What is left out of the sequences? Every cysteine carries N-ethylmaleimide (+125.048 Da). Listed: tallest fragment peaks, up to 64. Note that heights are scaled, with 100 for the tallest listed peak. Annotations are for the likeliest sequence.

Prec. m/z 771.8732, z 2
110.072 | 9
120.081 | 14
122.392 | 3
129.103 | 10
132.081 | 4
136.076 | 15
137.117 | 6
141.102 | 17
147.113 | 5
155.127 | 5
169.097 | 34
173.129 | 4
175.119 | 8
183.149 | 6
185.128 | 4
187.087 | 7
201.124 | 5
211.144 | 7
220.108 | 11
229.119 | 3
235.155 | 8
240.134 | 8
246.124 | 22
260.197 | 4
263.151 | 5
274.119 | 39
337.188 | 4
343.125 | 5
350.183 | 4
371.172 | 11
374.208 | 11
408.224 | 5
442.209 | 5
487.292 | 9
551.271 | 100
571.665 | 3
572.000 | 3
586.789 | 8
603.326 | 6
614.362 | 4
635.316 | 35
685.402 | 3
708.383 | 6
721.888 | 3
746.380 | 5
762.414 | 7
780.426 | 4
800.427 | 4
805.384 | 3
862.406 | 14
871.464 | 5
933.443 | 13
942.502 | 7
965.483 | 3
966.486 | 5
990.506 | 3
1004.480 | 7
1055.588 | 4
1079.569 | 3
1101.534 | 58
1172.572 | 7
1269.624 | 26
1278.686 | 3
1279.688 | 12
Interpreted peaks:
  175.119 y1
  603.326 y4
  805.384 y6
  862.406 y7
  933.443 y8
  1004.480 y9
  1101.534 y10
  551.271 y10^2
  1172.572 y11
  586.789 y11^2
  1269.624 y12
  635.316 y12^2
  274.119 b2
  371.172 b3
  442.209 b4
  246.124 a2
  141.102 int PA-CO
  169.097 int PA
  240.134 int APA
  337.188 int PAPA
  408.224 int PAPAA
Best candidate: SWPAPAAGSDWLER
Estimated probability: 0.99
Runners-up: none
Mods: none
Elemental formula: C70H99N19O21
Error: +3.6 ppm
Share of listed intensity explained: 63%
Cleavages seen: 9 of 13
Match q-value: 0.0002
Source protein: Uncharacterized protein, isoform B (Dmel\CG11710, Q9VRA1)
Location: 336-349
Measured neutral mass: 1541.732 Da
Order not fixed by the main ion series: S1-W2, S9-D10, W11-E13

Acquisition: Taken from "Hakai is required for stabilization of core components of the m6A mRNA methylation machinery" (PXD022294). Species of origin: Drosophila melanogaster. Experimental condition: strain: S2R+; material: cells; silac mix: Hakai knockdown (heavy) vs lacZ control knockdown (light), forward. Protein cleavage by trypsin. Peptides were fragmented with HCD and the spectra were recorded on Q Exactive Plus.